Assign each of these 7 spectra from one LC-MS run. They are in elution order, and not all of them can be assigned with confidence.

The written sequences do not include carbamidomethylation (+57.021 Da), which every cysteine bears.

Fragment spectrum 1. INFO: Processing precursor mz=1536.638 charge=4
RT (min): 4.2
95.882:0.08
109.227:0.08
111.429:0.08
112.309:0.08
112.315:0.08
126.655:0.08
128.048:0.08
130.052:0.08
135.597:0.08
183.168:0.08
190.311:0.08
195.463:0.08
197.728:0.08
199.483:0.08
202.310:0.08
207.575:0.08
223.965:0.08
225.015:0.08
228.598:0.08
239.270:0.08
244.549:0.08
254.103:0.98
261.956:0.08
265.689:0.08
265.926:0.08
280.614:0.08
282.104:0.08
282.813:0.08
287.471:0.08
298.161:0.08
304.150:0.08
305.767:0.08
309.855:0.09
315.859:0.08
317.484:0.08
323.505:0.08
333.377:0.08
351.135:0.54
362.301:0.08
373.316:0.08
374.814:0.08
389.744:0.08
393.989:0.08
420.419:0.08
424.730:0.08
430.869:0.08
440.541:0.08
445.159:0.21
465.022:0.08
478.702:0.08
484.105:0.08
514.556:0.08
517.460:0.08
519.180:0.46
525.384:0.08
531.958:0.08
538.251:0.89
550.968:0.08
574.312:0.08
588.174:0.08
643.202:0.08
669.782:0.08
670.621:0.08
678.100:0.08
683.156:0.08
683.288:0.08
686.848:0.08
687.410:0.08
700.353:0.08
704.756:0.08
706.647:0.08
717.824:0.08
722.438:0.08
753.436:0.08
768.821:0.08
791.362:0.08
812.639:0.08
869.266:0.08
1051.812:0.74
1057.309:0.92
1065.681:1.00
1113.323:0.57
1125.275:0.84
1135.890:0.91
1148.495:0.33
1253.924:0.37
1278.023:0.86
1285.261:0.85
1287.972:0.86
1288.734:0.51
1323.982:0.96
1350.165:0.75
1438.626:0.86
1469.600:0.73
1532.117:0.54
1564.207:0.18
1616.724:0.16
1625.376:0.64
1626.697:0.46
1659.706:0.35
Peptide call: unidentified

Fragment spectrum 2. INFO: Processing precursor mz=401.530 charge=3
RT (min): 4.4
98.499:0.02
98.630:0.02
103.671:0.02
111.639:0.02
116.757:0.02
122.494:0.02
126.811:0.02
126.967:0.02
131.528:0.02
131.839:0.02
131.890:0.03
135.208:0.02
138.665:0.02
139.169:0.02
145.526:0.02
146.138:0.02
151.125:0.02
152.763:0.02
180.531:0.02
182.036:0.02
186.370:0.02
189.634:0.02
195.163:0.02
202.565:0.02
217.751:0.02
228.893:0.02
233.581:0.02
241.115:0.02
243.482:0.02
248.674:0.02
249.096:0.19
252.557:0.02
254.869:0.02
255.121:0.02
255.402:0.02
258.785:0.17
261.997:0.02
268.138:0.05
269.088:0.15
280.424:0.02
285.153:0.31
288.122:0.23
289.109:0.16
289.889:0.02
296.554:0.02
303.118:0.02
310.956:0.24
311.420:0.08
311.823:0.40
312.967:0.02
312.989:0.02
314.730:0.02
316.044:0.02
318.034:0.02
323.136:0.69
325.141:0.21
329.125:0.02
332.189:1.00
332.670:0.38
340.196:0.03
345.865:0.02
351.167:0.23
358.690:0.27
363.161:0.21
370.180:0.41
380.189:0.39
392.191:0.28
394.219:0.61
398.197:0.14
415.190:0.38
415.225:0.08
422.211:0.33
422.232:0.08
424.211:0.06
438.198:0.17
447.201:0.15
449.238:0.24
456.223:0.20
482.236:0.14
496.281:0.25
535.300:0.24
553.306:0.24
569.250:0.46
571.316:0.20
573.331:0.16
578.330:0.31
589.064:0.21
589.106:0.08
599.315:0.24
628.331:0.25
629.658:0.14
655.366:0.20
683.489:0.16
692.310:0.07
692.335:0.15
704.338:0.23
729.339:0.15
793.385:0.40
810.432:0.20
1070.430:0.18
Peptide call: no reliable match

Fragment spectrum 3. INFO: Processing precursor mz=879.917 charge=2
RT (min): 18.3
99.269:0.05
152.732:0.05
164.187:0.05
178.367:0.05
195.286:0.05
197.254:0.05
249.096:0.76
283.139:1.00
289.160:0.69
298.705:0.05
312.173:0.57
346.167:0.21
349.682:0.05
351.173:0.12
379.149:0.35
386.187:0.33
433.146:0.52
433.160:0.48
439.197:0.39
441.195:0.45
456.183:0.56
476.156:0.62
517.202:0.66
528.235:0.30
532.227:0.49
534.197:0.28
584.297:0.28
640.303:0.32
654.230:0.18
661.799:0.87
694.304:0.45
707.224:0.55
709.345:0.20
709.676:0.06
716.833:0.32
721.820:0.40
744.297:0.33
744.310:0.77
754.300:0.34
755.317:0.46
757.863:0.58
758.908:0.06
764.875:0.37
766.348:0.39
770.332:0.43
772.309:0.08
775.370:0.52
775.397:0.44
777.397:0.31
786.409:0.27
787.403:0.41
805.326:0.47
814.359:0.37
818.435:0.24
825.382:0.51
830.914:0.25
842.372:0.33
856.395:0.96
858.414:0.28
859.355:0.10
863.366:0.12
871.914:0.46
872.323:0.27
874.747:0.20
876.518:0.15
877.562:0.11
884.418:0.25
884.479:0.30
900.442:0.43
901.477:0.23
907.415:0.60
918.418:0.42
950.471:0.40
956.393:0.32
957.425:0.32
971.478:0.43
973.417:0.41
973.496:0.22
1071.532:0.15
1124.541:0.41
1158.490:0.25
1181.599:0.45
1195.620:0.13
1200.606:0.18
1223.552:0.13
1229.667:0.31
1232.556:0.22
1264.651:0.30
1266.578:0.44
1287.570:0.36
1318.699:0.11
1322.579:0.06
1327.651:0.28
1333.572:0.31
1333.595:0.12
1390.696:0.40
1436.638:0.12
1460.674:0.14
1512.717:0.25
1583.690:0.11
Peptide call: TESNQEVANPEHYIK (outside chance)
Fragment annotation: 764.875 y13++ | 770.332 b7-H2O | 786.409 y6 | 859.355 b8 | 900.442 y7 | 956.393 b9-NH3 | 971.478 y8 | 973.417 b9 | 1181.599 y10-H2O | 1327.651 y11

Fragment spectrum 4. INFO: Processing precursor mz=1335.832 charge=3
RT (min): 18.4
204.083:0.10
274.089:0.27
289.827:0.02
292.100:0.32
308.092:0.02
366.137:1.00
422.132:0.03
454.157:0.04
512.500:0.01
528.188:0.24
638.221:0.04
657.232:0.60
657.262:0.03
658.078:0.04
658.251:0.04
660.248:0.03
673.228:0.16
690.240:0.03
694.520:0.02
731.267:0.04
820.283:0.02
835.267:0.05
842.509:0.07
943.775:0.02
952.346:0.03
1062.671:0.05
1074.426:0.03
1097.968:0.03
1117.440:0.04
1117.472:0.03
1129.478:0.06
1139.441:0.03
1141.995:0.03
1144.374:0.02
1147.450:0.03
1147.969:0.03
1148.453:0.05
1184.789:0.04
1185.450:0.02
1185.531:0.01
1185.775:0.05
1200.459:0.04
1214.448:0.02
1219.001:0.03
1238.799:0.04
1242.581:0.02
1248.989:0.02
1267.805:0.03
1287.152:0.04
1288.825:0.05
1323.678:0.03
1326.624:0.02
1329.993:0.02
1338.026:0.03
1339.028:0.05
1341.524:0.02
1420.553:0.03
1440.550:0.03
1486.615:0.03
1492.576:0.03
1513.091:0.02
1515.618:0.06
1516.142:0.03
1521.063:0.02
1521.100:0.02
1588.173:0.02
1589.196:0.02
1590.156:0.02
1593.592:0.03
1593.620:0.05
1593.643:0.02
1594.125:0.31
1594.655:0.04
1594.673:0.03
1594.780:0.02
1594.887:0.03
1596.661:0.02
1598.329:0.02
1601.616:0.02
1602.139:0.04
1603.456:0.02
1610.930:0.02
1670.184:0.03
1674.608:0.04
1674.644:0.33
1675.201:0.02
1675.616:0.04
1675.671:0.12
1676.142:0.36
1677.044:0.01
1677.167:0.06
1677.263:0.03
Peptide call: unidentified

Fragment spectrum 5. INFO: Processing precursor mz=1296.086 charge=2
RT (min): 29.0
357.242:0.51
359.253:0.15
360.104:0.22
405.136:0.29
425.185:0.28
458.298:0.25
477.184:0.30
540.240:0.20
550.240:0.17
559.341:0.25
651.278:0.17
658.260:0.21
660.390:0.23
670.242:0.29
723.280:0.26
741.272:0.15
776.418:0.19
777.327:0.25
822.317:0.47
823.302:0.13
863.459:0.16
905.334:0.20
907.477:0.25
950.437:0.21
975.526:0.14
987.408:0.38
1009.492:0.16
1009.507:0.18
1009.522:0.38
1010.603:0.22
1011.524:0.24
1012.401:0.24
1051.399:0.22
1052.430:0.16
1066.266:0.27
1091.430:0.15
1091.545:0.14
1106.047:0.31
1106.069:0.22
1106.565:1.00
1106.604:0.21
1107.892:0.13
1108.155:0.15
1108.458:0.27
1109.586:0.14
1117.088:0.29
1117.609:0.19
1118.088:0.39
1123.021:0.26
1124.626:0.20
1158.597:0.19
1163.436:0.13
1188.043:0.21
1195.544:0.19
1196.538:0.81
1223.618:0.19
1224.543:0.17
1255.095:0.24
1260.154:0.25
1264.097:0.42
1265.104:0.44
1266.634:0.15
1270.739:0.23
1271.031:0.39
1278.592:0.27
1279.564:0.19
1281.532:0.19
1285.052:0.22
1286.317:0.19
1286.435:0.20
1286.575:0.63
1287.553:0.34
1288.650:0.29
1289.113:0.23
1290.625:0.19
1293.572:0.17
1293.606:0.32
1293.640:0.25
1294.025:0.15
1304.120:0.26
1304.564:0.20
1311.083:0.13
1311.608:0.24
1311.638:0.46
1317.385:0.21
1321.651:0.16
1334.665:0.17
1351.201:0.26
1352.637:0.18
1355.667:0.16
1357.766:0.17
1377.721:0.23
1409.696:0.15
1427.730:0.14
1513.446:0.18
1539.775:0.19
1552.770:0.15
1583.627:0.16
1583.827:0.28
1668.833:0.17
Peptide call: unassigned
Part of the spectrum fits: AQM[+15.9949]QEAM[+15.9949]TQEVSDVFSDTTTPIK [z=2] - 458.298 y4 | 559.341 y5 | 660.390 y6 | 822.317 b7 | 1009.522 y9 | 1223.618 y11

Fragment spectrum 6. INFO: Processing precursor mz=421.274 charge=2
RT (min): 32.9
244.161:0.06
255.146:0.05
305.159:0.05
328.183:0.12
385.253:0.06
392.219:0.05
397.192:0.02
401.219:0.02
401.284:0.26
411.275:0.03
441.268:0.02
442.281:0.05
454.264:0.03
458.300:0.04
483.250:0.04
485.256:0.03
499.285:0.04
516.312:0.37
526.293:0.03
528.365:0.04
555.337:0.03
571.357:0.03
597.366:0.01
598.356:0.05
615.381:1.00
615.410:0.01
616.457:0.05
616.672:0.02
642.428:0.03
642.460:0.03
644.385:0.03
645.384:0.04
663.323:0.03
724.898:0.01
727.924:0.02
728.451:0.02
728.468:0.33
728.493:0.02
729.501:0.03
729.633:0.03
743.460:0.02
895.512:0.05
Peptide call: LLVDLIR (outside chance); else ILVDLLR (outside chance); else LLVDLLR (outside chance); else LIVDLLR (outside chance)
The I/L forms fit the peaks equally well.
Fragment annotation under the best match: 328.183 int LVD | 401.284 y3 | 441.268 b4 | 499.285 y4-NH3 | 516.312 y4 | 597.366 y5-H2O | 598.356 y5-NH3 | 615.381 y5 | 728.468 y6

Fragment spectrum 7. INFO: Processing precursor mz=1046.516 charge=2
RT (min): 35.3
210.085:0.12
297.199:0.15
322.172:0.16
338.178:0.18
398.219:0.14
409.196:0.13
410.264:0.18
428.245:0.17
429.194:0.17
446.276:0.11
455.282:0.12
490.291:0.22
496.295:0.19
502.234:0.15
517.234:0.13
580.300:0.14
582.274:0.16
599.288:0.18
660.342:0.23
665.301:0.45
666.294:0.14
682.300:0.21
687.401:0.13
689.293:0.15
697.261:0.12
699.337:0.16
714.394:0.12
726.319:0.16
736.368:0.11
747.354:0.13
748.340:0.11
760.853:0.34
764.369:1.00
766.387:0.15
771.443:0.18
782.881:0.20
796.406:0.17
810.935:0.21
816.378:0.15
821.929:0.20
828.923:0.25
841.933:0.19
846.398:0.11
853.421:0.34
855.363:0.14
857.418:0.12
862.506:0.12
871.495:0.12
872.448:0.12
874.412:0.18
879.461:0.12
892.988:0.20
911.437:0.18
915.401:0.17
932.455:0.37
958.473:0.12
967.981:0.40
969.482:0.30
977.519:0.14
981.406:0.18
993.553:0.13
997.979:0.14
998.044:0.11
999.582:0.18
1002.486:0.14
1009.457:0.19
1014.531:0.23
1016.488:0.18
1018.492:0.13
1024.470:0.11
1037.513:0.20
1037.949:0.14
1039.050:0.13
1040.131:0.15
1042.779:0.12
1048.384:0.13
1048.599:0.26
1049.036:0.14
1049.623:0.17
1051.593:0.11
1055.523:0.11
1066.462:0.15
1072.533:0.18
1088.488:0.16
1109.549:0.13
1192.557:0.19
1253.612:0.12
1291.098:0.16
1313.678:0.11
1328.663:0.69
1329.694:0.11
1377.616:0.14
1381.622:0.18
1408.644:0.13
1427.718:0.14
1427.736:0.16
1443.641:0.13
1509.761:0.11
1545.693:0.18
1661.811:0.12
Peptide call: unknown

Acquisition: Derived from Mus musculus. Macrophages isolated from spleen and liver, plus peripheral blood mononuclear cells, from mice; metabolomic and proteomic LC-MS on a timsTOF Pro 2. Conditions of this sample: material: spleen macrophages; health: beta-thalassemia; genotype: Hbbth3/+ (heterozygous beta1/beta2 globin deletion). The digest was prepared with trypsin. For these measurements the instrument was timsTOF Pro 2.